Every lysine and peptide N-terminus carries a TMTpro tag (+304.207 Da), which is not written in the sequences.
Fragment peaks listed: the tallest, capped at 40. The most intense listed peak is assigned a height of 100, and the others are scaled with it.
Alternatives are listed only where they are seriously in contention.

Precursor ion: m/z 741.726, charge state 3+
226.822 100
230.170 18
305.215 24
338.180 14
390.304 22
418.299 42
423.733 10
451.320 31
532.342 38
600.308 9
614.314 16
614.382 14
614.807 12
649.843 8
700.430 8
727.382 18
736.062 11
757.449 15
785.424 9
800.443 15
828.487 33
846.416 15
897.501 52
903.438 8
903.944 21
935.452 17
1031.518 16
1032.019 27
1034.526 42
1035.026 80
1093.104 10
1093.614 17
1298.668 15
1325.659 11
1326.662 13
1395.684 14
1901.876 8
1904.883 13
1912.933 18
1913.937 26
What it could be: unassigned

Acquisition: Proteins were subjected to digestion with trypsin. MS instrument: Orbitrap Fusion Lumos.